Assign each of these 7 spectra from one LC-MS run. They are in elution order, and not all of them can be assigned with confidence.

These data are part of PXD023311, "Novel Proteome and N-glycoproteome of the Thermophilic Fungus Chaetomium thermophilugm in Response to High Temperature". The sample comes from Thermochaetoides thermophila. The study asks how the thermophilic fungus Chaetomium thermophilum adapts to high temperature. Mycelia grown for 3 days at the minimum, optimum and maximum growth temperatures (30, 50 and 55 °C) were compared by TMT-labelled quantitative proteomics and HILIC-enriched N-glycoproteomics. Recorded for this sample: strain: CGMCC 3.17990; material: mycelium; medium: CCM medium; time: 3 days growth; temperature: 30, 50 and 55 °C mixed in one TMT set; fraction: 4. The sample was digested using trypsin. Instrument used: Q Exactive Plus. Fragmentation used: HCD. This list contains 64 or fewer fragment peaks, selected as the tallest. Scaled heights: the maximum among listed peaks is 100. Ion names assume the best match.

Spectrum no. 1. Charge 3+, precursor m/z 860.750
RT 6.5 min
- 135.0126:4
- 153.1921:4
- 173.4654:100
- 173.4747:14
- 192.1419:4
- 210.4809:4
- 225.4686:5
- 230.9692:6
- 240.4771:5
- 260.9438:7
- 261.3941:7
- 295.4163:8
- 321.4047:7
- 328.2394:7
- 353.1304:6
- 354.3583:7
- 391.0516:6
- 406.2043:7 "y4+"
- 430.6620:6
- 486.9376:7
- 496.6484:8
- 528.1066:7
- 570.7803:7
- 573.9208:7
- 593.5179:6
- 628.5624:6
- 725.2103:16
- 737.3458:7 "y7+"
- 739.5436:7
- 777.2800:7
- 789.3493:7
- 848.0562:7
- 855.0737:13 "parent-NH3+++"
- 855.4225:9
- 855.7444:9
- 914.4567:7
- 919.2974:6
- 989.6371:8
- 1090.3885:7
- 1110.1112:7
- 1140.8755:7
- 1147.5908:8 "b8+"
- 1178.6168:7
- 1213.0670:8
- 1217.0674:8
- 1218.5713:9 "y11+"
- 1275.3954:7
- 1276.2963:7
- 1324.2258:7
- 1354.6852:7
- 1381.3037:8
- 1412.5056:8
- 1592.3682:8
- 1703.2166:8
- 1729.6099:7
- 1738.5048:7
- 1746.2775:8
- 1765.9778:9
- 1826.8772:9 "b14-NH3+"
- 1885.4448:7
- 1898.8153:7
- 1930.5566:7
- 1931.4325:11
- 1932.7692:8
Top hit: (+229.16)-DRDHSLHGNTPQQQHGHGSSR
Estimated confidence: 60%
Measured neutral mass: 2579.228 Da

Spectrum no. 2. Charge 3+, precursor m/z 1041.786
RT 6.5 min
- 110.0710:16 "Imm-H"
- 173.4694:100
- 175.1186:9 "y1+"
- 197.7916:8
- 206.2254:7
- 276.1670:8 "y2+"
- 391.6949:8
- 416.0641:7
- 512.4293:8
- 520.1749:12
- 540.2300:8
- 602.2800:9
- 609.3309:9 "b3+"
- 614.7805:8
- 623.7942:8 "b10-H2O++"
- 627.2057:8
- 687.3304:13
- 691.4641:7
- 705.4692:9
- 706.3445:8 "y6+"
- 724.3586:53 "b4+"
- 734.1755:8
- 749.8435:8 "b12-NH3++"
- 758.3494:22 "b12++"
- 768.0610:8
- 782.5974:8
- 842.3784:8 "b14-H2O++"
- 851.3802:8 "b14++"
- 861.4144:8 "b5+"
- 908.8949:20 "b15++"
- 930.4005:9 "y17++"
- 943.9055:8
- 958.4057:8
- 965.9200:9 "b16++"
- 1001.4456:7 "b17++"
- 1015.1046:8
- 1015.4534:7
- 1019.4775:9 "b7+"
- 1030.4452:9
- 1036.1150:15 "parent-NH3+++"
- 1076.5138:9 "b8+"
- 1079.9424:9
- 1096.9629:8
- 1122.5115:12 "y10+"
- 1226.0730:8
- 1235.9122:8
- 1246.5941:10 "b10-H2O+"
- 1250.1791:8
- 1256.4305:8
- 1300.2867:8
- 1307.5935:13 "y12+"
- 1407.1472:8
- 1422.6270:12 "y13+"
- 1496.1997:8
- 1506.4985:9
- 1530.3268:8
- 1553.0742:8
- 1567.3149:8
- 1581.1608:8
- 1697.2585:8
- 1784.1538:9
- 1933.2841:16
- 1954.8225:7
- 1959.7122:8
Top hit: (+229.16)-QNHDHASGTSHNADDNASNTNTNTNTR
Estimated confidence: 90%
Formula: C117[13C]4H188N45[15N]O52
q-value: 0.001
Measured neutral mass: 3122.336 Da
Order not fixed by the main ion series: Q1-H3, A6-S7, T9-S10, H11-N12, A13-D14, S18-N21, T22-N25

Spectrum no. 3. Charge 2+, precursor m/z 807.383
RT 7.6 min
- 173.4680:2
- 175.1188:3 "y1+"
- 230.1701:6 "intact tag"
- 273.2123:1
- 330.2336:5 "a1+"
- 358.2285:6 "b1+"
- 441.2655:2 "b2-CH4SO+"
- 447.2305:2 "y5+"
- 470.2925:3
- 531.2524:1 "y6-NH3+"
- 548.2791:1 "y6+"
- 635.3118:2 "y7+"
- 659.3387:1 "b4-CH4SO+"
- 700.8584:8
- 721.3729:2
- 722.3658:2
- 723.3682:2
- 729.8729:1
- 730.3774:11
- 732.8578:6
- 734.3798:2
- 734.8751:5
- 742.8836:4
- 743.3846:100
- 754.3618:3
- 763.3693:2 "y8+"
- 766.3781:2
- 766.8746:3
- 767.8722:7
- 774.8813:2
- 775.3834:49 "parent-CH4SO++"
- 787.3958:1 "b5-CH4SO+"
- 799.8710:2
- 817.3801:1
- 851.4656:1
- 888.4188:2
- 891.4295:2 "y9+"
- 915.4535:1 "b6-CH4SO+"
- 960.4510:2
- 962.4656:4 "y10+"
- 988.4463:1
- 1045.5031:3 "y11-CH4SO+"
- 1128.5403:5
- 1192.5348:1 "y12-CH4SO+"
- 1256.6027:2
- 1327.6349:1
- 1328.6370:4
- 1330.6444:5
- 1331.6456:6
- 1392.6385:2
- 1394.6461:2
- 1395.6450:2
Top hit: (+229.16)-QM(+15.99)M(+15.99)AQQSTGSGAR
Estimated confidence: 90%
Formula: C59[13C]4H109N20[15N]O24S2
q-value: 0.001
Measured neutral mass: 1612.751 Da
Order not fixed by the main ion series: G9-A12

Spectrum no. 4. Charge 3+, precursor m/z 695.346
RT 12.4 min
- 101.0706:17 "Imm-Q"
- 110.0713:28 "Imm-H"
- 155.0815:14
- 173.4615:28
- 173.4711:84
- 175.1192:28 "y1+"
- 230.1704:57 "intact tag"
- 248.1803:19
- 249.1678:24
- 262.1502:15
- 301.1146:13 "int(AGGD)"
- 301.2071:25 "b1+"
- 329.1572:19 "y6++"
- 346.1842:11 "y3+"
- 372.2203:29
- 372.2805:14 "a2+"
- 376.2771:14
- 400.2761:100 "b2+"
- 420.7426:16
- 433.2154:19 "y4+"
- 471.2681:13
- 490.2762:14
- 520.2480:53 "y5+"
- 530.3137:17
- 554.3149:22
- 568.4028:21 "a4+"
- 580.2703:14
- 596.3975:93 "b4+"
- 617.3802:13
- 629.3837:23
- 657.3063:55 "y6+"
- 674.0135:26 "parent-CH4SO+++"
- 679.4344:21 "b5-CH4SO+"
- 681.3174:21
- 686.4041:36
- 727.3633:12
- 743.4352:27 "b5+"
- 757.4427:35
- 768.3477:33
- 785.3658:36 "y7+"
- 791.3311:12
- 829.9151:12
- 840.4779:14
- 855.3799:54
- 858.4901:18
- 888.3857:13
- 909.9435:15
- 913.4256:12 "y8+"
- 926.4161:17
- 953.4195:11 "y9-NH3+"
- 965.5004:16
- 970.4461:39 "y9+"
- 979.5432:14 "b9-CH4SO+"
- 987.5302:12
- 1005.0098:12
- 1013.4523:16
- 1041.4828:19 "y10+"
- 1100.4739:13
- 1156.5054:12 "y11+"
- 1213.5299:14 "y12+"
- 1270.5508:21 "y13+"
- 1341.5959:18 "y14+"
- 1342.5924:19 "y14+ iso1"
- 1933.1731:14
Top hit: (+229.16)-AVPVM(+15.99)AGGDAGQQHSSGNR
Estimated confidence: 99%
Formula: C81[13C]4H139N28[15N]O30S
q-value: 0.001
Measured neutral mass: 2083.016 Da
Order not fixed by the main ion series: P3-V4, G17-N18

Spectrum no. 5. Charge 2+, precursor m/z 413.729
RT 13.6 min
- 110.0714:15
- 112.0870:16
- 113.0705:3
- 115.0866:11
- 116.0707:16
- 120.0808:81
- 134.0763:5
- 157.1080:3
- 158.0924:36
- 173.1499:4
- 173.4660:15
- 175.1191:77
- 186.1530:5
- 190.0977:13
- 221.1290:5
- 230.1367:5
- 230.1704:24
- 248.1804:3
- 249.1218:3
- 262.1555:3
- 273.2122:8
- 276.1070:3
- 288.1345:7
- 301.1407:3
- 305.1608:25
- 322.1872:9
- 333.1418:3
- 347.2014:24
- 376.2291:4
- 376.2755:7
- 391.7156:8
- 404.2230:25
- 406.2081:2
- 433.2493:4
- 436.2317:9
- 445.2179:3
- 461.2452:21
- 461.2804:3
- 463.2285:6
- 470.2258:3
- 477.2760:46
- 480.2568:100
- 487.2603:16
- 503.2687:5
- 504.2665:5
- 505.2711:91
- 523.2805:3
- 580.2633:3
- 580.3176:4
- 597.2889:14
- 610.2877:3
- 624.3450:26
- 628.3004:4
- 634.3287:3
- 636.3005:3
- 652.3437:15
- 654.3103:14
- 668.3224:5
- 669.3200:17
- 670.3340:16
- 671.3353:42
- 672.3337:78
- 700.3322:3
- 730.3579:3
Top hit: no reliable match
Measured neutral mass: 825.443 Da

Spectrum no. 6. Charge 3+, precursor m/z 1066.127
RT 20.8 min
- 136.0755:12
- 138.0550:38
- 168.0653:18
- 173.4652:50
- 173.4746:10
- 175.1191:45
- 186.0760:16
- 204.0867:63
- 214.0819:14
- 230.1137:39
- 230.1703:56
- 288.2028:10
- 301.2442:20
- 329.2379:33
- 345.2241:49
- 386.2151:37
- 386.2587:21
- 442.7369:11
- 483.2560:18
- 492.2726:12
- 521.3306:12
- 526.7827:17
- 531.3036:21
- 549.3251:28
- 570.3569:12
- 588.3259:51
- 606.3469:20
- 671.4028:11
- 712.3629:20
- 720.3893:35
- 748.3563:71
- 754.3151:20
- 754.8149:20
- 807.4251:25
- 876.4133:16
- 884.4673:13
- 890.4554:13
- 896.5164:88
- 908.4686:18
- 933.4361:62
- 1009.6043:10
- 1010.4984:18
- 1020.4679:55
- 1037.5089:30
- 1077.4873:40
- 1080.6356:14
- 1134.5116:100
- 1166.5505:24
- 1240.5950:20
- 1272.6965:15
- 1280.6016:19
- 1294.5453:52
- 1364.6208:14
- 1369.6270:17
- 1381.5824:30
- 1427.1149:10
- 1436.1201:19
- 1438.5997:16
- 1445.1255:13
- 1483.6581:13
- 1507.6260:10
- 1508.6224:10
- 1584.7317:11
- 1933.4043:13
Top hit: none found
Measured neutral mass: 3195.359 Da

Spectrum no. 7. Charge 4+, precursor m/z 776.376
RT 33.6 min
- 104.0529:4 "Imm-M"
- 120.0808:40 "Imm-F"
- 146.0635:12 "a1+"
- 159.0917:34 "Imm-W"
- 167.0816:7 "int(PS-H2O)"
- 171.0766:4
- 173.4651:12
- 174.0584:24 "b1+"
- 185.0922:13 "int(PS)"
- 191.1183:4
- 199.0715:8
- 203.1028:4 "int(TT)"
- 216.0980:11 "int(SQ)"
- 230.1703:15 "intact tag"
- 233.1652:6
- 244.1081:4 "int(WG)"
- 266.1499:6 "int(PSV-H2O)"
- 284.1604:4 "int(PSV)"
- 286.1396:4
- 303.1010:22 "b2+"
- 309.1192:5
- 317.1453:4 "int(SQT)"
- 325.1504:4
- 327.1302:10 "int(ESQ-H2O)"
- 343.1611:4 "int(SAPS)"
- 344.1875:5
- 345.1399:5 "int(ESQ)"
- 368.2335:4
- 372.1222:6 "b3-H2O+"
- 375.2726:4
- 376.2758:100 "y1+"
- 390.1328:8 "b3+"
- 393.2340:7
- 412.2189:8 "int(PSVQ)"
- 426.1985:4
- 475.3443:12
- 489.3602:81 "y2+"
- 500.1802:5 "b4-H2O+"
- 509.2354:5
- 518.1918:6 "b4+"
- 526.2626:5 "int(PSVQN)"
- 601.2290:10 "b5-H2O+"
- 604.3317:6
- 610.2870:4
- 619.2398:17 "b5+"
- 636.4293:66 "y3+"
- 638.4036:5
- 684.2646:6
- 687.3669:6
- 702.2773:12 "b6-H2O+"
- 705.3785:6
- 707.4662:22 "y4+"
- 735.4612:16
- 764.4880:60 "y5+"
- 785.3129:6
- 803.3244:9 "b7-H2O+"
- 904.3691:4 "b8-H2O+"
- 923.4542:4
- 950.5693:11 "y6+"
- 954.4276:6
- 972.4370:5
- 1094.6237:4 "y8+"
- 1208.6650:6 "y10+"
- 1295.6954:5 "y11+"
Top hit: (+42.01)-MESQTTTTTSAPSVQNTSGGGSWGAFLK(+229.16)
Estimated confidence: 99%
Formula: C129[13C]4H209N34[15N]O48S
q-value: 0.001
Measured neutral mass: 3101.475 Da
Order not fixed by the main ion series: T6-T17, G21-S22